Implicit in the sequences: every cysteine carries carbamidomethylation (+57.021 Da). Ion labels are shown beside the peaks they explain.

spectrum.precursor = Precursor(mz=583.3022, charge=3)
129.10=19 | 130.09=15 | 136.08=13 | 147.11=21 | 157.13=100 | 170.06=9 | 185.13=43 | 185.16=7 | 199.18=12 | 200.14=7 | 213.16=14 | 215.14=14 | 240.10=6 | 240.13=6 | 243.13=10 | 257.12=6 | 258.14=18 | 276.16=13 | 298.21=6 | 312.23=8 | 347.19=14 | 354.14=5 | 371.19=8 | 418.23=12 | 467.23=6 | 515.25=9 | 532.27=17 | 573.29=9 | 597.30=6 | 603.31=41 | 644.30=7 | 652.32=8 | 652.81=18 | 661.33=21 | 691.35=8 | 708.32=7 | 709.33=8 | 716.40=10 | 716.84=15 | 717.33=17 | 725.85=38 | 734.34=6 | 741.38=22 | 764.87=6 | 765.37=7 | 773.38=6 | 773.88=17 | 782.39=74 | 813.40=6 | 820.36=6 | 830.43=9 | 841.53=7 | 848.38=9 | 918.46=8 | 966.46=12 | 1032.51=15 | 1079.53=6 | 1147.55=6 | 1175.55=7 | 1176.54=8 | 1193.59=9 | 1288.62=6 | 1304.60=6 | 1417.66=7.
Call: not identified
Measured neutral mass: 1746.885 Da

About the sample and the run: The specimen is from Segatella baroniae B14. Protein extraction, SDS-PAGE, in-gel tryptic digest, STAGE tips; nano-LC (C18, 110 min gradient) on Q Exactive HF-X, label-free quantification with MaxQuant. The sample: strain: B14; material: cells; medium: M2-B. The digesting enzyme was trypsin. Ion dissociation was performed by HCD.